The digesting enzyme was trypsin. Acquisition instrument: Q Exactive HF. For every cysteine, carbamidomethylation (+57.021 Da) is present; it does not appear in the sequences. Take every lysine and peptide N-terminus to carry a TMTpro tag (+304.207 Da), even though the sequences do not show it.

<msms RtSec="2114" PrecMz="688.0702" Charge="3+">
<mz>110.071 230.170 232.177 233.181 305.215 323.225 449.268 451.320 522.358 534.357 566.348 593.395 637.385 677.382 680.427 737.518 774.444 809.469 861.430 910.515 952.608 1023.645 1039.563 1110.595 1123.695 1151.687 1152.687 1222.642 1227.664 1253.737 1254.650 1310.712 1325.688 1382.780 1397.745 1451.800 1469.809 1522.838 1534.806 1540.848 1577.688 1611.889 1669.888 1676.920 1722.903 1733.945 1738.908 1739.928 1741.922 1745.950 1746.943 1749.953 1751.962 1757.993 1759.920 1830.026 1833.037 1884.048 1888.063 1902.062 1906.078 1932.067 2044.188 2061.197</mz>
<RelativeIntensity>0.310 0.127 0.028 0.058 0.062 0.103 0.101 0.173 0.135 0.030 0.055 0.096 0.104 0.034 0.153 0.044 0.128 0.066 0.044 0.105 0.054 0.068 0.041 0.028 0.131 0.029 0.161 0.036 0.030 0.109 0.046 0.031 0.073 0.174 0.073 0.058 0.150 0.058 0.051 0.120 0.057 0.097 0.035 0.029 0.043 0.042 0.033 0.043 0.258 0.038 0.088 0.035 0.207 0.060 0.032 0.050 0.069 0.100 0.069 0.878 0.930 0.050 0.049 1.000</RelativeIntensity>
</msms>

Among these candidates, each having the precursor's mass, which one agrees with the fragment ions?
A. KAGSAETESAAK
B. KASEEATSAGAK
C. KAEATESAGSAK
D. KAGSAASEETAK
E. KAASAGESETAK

The answer is A.

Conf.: near certain, 99%
Fragment matches:
451.320 → y1
522.358 → y2
593.395 → y3
680.427 → y4
809.469 → y5
910.515 → y6
1039.563 → y7
1110.595 → y8
1254.650 → y10
1325.688 → y11
737.518 → b1
952.608 → b4
1023.645 → b5
1152.687 → b6
1253.737 → b7
1382.780 → b8
1469.809 → b9
1540.848 → b10
1611.889 → b11
1451.800 → b9-18
1522.838 → b10-18
305.215 → tag ion